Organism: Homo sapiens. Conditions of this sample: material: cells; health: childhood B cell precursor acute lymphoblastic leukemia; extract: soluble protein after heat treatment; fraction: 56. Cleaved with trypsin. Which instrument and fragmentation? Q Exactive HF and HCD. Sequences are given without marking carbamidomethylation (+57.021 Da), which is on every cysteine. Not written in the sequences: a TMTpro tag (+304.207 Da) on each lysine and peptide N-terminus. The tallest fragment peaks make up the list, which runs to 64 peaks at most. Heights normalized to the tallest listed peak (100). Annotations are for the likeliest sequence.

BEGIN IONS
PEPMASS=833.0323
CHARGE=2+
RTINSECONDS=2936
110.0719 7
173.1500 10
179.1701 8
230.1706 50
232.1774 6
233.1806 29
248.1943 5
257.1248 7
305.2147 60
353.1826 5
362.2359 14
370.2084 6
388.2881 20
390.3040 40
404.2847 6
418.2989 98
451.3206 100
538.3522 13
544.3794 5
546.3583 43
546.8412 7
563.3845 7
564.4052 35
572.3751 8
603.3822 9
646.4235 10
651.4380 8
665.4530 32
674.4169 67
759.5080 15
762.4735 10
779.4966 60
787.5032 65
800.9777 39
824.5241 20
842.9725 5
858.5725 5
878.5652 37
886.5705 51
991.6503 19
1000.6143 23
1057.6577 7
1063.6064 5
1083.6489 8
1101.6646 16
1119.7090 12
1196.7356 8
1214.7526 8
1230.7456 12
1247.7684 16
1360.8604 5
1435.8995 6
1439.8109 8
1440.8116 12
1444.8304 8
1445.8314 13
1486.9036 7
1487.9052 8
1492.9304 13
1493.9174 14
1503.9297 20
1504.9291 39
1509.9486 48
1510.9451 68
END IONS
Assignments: int. QQ = 257.1248, cleaved tag = 305.2147, int. QQL = 370.2084, a1 = 390.3040, b1 = 418.2989, y1 = 451.3206, b2 = 546.3583, y2 = 564.4052, a3 = 646.4235, y3 = 665.4530, b3 = 674.4169, a4 = 759.5080, y4-NH3 = 762.4735, y4 = 779.4966, b4 = 787.5032, parent-NH3 2+ = 824.5241, a5 = 858.5725, y5 = 878.5652, b5 = 886.5705, y6 = 991.6503, b6 = 1000.6143, b7-H2O = 1083.6489, b7 = 1101.6646, y7 = 1119.7090, b8-H2O = 1196.7356, b8 = 1214.7526, y8-NH3 = 1230.7456, y8 = 1247.7684
Suggested sequence: IQQLVNTLK
ID confidence: near certain
Mods: only the fixed ones
Formula: C63[13C]14H135N15[15N]4O20
Calculated mass: 1664.0482 Da
Share of listed intensity explained: 62%
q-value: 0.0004
Source protein: Disco-interacting protein 2 homolog C (DIP2C, Q9Y2E4)
Position in protein: 258-266
Protein's organism: Homo sapiens
Measured neutral mass: 1664.050 Da